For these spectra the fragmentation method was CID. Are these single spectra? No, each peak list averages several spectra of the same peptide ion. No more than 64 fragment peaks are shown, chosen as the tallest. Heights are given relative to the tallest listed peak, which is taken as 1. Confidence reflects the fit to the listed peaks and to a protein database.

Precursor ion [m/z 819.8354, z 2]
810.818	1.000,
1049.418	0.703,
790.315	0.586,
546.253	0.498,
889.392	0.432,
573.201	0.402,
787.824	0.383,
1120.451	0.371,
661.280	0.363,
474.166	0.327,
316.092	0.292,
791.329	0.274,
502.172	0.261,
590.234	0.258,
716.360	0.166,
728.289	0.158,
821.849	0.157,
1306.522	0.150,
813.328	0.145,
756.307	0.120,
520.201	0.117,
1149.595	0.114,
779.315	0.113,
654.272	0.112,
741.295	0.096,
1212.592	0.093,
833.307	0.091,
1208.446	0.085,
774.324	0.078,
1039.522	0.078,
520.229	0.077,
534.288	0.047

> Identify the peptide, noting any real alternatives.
{"QGM(ox)WAC(cam)VEDDAANR": "firm, 99%"}

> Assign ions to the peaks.
precursor-H2O++ 810.818 | y9 1049.418 | y7 790.315 | y5 546.253 | y8 889.392 | b5-NH3 573.201 | precursor-CH4SO++ 787.824 | y10 1120.451 | y6 661.280 | b3-NH3 316.092 | y7 iso1 791.329 | b4-NH3 502.172 | b5 590.234 | y11 1306.522 | b10 1208.446